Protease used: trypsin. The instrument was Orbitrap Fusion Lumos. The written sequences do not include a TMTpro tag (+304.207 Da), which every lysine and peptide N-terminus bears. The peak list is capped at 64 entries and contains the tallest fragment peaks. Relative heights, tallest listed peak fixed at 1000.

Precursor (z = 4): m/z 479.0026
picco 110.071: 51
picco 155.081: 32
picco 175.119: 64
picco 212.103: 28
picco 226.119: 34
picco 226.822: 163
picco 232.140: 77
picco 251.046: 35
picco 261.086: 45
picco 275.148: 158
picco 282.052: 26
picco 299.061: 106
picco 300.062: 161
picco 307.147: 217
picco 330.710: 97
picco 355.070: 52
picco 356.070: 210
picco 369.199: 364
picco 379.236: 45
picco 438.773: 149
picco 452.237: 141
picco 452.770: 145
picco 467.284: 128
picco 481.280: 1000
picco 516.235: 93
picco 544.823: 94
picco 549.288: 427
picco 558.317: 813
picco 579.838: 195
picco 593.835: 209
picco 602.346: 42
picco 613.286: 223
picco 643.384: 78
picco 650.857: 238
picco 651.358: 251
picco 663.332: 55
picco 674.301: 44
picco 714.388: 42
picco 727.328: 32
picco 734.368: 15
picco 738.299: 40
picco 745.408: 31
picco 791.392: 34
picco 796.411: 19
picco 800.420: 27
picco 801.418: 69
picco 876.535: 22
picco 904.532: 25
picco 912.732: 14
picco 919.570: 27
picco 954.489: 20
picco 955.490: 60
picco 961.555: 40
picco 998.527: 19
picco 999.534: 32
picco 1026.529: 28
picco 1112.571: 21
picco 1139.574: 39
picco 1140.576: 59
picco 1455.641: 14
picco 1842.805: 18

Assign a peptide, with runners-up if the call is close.
RAGAPFGPGANPM(ox)HGR 99%

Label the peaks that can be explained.
175.119 [y1], 232.140 [y2], 369.199 [y3], 516.235 [y4], 613.286 [y5], 307.147 [y5++], 727.328 [y6], 330.710 [b4++], 379.236 [b5++], 904.532 [b6], 452.770 [b6++], 961.555 [b7], 481.280 [b7++], 558.317 [b9++], 593.835 [b10++], 650.857 [b11++], 452.237 [y4-CH4SO], 549.288 [y5-CH4SO], 275.148 [y5-CH4SO++], 663.332 [y6-CH4SO], 734.368 [y7-CH4SO], 791.392 [y8-CH4SO], 643.384 [b4-NH3], 876.535 [a6], 155.081 [int. GP], 212.103 [int. NP], 226.119 [int. GAP], 110.071 [immonium H], 651.358 [b11++ isotope]

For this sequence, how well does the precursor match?
Calculated m/z: 479.0025; error: +0.1 ppm.

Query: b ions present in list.
b4, b5, b6, b7, b9, b10 and b11.